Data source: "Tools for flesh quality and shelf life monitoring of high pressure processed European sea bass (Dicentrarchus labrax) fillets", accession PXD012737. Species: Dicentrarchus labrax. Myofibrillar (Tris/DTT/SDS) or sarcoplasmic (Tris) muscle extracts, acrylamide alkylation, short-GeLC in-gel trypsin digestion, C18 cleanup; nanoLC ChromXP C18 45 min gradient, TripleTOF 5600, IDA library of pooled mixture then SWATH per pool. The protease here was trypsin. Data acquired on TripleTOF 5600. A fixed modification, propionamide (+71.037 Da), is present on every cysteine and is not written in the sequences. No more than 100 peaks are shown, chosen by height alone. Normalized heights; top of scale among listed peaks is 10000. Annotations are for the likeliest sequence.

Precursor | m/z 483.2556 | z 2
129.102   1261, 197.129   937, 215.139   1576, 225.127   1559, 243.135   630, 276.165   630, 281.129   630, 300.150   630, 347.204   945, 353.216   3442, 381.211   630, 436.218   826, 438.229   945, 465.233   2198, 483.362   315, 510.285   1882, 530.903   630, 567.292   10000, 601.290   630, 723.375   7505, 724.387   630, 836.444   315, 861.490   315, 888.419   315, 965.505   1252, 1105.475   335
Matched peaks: y5+ (567.292); y7+ (723.375); a2+ (215.139); b2-H2O+ (225.127); precursor+ (965.505); y3+ (347.204); b5-H2O+ (438.229); b2+ (243.135); y2+ (276.165); b3+ (300.150); b4-H2O+ (381.211); b6-H2O+ (601.290)
Rank 1: ELGVGYATR
ID confidence: 99%
Chemical formula: C42H68N12O14
Precursor error: -1.2 ppm
Intensity explained: 66%
Source protein: Cellular retinoic acid-binding protein 1 (A0A8C4EBW9)
Residues: 81-89
Order not shown by the fragments: E1-L2, G5-Y6, T8-R9